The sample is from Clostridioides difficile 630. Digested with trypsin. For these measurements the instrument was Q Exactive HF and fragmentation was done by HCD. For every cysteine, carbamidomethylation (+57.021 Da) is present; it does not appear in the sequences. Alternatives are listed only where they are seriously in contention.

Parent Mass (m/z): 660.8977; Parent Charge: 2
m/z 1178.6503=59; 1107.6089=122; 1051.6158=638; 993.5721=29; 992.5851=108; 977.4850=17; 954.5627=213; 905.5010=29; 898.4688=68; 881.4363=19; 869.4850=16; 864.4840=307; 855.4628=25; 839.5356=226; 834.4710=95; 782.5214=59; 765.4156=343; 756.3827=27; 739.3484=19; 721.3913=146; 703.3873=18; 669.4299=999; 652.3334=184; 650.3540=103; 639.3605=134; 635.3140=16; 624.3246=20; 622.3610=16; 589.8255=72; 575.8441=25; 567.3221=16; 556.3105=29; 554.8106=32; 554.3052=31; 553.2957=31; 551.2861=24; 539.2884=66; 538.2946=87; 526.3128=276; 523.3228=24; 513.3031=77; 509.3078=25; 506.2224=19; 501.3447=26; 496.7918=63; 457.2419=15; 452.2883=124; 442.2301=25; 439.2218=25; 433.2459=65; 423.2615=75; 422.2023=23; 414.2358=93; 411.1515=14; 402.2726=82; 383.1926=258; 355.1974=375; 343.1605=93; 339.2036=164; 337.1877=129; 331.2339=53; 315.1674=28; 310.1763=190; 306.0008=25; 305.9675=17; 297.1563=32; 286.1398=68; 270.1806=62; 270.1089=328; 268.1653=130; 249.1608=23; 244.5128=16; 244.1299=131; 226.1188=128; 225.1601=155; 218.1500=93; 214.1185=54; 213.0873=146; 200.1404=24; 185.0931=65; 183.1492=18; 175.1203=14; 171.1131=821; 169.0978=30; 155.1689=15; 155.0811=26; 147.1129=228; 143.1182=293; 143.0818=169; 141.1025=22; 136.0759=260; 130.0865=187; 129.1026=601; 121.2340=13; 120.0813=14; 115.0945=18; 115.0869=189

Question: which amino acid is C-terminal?
That is lysine (K).

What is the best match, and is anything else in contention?
VAVPDGLPAVAIAK
Conf.: secure

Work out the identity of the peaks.
129.1026	y1-H2O
130.0865	y1-NH3
143.1182	a2
147.1129	y1
171.1131	b2
200.1404	y2-H2O
218.1500	y2
268.1653	internal AVP
270.1089	internal PDG
270.1806	b3
286.1398	internal DGL
331.2339	y3
339.2036	internal GLPA
383.1926	internal AVPD
402.2726	y4
452.2883	internal PAVAI
501.3447	y5
523.3228	internal PAVAIA
526.3128	y11(2+)
539.2884	b6
551.2861	internal PDGLPA
575.8441	y12(2+)
669.4299	y7
782.5214	y8
839.5356	y9
954.5627	y10
1051.6158	y11

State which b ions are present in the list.
b2, b3 and b6.